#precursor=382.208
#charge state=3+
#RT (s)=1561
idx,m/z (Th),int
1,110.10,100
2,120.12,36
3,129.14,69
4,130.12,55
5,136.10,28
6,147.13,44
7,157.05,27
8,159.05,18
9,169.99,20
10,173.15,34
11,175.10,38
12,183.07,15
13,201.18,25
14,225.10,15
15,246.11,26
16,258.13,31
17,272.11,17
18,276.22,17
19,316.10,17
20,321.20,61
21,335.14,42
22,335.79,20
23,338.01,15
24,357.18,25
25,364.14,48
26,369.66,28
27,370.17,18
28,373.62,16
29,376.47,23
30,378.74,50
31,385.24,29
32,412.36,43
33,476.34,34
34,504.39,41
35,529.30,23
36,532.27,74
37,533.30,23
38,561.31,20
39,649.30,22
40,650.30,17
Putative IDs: {"DRLFHSLEK": "near certain"}
Modified residues: none
Chemical formula: C51H81N15O15
Explained intensity: 47%
Bond coverage: 7 of 8
Source protein: Protein Hook homolog 3 (HOOK3, Q86VS8)
Protein positions: 641-649
Order taken from the database: D1-R2
Matched peaks:
m/z 147.13: y1
m/z 276.22: y2
m/z 476.34: y4
m/z 272.11: b2
m/z 385.24: b3
m/z 532.27: b4
m/z 335.14: b5++
m/z 378.74: b6++
m/z 129.14: y1-H2O
m/z 369.66: b6-H2O++
m/z 357.18: a3
m/z 376.47: p-H2O+++
m/z 110.10: imm H
m/z 120.12: imm F
m/z 533.30: b4 isotope

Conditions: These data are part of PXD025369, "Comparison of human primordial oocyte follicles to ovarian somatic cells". Species sampled: Homo sapiens. Sample details: clinical group: ovarian surgery patients. Protease: trypsin. Acquisition: HCD on Orbitrap Eclipse. Fragment masses are of low resolution, good to about 0.5 m/z.